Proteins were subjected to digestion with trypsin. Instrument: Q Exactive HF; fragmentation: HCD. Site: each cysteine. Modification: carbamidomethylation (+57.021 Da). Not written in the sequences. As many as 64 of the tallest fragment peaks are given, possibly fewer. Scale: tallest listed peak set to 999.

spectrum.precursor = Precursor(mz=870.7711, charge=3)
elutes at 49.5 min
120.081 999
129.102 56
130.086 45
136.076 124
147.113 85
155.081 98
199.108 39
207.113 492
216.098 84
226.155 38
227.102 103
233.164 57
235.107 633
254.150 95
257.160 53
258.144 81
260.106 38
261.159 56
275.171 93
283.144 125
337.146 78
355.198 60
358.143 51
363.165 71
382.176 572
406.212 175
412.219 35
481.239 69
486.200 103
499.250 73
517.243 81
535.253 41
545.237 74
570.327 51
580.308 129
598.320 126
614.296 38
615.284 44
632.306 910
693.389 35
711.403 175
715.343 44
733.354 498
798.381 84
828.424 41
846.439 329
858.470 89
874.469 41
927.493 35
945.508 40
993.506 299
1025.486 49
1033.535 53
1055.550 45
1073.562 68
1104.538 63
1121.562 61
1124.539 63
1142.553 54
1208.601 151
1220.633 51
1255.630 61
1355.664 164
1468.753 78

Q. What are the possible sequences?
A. SFFYPGVTGSVIFSQFLTPEMQK
Assignment confidence: confident, 99%

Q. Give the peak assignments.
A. 120.081 [immonium F], 129.102 [y1-H2O], 130.086 [y1-NH3], 136.076 [immonium Y], 147.113 [y1], 155.081 [int. PG], 199.108 [int. TP], 207.113 [a2], 216.098 [int. SQ], 227.102 [int. PE], 233.164 [int. IF-CO], 235.107 [b2], 254.150 [int. PGV], 257.160 [y2-H2O], 258.144 [y2-NH3], 260.106 [int. MQ], 261.159 [int. IF], 275.171 [y2], 355.198 [int. PGVT], 358.143 [int. PEM], 363.165 [int. FSQ], 382.176 [b3], 406.212 [y3], 412.219 [int. PGVTG], 486.200 [int. PEMQ], 499.250 [int. PGVTGS], 517.243 [y4-H2O], 535.253 [y4], 545.237 [b4], 614.296 [y5-H2O], 615.284 [y5-NH3], 632.306 [y5], 715.343 [y6-H2O], 733.354 [y6], 798.381 [b7], 828.424 [y7-H2O], 846.439 [y7], 993.506 [y8], 1033.535 [y19++], 1104.538 [y9-NH3], 1121.562 [y9], 1124.539 [b11-H2O], 1142.553 [b11], 1208.601 [y10], 1255.630 [b12], 1355.664 [y11], 1468.753 [y12]

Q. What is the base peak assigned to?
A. The signal at m/z 120.081 is annotated immonium F: the immonium ion of phenylalanine.

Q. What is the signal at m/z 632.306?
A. The identity of the m/z 632.306 peak is y5: the last 5 residues (PEMQK), charge 1+.

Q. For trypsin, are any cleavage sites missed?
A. Zero.

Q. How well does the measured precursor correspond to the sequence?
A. The computed m/z is 870.7698; the error is therefore +1.5 ppm.